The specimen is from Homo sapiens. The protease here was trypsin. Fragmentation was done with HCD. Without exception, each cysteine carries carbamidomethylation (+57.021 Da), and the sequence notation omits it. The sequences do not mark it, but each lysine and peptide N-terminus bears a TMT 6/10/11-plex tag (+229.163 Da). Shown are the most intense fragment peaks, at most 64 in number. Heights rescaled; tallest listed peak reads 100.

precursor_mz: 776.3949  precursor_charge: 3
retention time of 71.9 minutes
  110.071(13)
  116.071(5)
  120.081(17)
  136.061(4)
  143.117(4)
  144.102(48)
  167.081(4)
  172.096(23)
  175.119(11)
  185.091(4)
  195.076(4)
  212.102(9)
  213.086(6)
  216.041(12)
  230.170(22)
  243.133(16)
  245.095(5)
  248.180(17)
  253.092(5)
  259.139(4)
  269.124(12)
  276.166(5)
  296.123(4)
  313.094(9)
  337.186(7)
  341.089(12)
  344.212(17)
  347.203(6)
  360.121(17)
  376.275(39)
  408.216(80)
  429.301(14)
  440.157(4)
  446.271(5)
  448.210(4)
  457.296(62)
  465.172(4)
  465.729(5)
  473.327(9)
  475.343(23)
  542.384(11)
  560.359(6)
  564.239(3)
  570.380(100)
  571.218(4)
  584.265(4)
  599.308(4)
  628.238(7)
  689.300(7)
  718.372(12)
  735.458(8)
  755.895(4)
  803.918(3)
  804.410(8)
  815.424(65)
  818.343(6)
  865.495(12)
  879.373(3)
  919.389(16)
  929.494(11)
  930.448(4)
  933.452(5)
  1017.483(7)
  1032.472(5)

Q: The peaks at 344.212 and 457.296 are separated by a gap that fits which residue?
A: A residue mass of 113.084, that of leucine or isoleucine (L/I), matches the observed gap of 113.084.

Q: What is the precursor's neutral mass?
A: 2326.163 Da; that is (m/z − 1.00728) times 3.

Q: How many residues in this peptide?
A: Its length is 16 residues.

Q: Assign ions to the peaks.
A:
376.275	y1
475.343	y2
718.372	y3
815.424	y4
408.216	y4²⁺
930.448	y5
465.729	y5²⁺
1017.483	y6
344.212	b1
457.296	b2
570.380	b3
929.494	b6
865.495	b6-CH4SO
429.301	a2
542.384	a3
185.091	DP-CO internal
212.102	PN internal
213.086	DP internal
245.095	PM[Oxidation] internal
269.124	PNG internal
313.094	PY[Phospho]-CO internal
341.089	PY[Phospho] internal
360.121	PM[Oxidation]D internal
440.157	PY[Phospho]V internal
571.218	PM[Oxidation]DPN internal
584.265	PNGLSD internal
628.238	PM[Oxidation]DPNG internal
216.041	Imm-Y(ph)
230.170	whole tag

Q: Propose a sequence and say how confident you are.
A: NLIPM[Oxidation]DPNGLSDPY[Phospho]VK
Probability correct: 99%

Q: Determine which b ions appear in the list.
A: b1, b2, b3 and b6.

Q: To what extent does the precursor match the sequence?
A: With a calculated m/z of 776.3968, the error comes to -2.5 ppm.

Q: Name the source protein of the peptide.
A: Protein kinase C alpha type (PRKCA, P17252), residues 182 to 197 (other genes whose proteins hold it: 1).